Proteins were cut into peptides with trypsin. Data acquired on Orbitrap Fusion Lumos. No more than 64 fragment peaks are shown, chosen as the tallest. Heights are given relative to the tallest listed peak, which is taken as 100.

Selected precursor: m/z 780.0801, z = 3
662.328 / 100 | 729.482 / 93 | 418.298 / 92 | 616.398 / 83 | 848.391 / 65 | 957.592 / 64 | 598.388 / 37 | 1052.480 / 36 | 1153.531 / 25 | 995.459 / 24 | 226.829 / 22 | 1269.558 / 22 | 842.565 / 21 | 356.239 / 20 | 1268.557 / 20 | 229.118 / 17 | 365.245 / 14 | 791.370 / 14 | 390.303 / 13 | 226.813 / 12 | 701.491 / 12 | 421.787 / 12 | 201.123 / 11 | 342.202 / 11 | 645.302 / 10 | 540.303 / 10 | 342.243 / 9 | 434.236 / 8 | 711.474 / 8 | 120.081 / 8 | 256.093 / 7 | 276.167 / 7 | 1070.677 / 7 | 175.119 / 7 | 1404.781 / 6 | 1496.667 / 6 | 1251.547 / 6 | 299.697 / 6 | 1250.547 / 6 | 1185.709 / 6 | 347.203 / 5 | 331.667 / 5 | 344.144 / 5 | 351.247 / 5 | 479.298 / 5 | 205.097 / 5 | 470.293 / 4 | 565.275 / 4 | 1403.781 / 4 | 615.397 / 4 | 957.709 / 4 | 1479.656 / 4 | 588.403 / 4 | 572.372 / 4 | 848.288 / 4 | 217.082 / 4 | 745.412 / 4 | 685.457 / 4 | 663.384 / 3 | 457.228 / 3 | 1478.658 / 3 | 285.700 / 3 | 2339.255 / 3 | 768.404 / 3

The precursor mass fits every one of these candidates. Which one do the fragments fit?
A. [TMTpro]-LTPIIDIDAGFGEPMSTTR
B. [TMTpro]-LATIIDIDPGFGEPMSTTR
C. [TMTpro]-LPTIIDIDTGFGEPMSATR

Candidate C. b and y ions with a match: 12 for A, 3 for B and 21 for C.

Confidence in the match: 99%
What each peak is: 120.081 (F immonium) | 175.119 (y1+) | 201.123 (internal ID-CO) | 205.097 (internal GF) | 217.082 (internal DT) | 229.118 (internal ID) | 276.167 (y2+) | 331.667 (y6++) | 342.202 (internal IID) | 344.144 (internal DID) | 347.203 (y3+) | 390.303 (a1+) | 418.298 (b1+) | 434.236 (y4+) | 457.228 (internal IDID) | 540.303 (internal PTIID) | 565.275 (y5+) | 588.403 (a3+) | 598.388 (b3-H2O+) | 616.398 (b3+) | 645.302 (y6-NH3+) | 662.328 (y6+) | 701.491 (a4+) | 711.474 (b4-H2O+) | 729.482 (b4+) | 791.370 (y7+) | 842.565 (b5+) | 848.391 (y8+) | 957.592 (b6+) | 995.459 (y9+) | 1052.480 (y10+) | 1070.677 (b7+) | 1153.531 (y11+) | 1185.709 (b8+) | 1250.547 (y12-H2O+) | 1251.547 (y12-H2O+ M+1) | 1268.557 (y12+) | 1269.558 (y12+ M+1) | 1478.658 (y14-H2O+) | 1479.656 (y14-H2O+ M+1) | 1496.667 (y14+)